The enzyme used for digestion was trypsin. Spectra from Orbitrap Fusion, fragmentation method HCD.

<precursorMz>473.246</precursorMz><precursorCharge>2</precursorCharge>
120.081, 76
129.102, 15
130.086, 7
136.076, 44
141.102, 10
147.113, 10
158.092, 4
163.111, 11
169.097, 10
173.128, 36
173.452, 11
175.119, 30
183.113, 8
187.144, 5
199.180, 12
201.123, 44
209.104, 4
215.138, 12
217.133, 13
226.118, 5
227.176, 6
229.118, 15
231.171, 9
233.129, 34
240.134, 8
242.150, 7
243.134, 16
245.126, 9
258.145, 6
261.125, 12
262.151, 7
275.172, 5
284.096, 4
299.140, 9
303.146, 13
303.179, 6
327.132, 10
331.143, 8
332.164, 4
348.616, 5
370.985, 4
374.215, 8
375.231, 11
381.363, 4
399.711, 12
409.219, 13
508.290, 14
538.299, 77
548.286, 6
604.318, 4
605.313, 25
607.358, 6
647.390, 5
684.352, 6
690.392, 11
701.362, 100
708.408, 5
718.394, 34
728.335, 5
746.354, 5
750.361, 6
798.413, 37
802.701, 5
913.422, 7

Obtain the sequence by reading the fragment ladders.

Precursor m/z 473.246, charge 2+, neutral mass 944.477 Da.

y series, C-terminal end first, starting from the mass of water plus a proton (19.018):
y1 175.119: +156.101 = R
y2 262.151: +87.032 = S
y3 375.231: +113.080 = L/I
y4 538.299: +163.068 = Y
y5 701.362: +163.063 = Y
y6 798.413: +97.051 = P
How far from the last y ion to MH+? 147.07 = F

Calculated mass 944.476 Da; matched peptide FPYYLSR. The steps do not tell L from I, so the letters chosen there are not shown by the ladders.

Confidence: 0.99
Marked peaks: 175.119 y1; 262.151 y2; 375.231 y3; 538.299 y4; 701.362 y5; 798.413 y6; 399.711 y6^2; 245.126 b2; 158.092 y1-NH3; 217.133 a2; 173.128 internal LS-CO; 183.113 internal LS-H2O; 201.123 internal LS; 233.129 internal PY-CO; 261.125 internal PY; 299.140 internal YY-CO; 327.132 internal YY; 120.081 Imm-F; 136.076 Imm-Y